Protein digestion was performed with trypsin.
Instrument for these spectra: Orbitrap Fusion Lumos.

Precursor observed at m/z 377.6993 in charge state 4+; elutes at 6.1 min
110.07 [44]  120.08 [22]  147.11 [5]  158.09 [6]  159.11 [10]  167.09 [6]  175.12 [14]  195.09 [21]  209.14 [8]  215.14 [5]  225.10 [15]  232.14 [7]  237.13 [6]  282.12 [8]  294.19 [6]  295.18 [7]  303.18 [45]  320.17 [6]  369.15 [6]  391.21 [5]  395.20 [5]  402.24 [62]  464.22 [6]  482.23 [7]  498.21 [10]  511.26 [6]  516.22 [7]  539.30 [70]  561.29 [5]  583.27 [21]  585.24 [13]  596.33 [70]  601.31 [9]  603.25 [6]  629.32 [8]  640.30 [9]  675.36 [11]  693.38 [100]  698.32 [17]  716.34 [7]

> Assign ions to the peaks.
- 110.07: H immonium
- 120.08: F immonium
- 158.09: y1-17
- 167.09: internal-HG-28
- 175.12: y1
- 195.09: internal-HG
- 209.14: internal-HV-28
- 225.10: internal-SH
- 232.14: y2
- 237.13: internal-HV
- 282.12: internal-SHG
- 303.18: y3
- 320.17: b3-18
- 369.15: internal-SHGS
- 391.21: internal-VPGH
- 395.20: b4
- 402.24: y4
- 464.22: b5-18
- 482.23: b5
- 539.30: y5
- 596.33: y6
- 693.38: y7
- 698.32: b7-18
- 716.34: b7

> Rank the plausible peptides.
ISHGSFSVPGHVAGR - 0.99

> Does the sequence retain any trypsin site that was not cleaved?
Zero.

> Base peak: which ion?
The signal at m/z 693.38 corresponds to y7, namely the last 7 residues (PGHVAGR), charge 1+.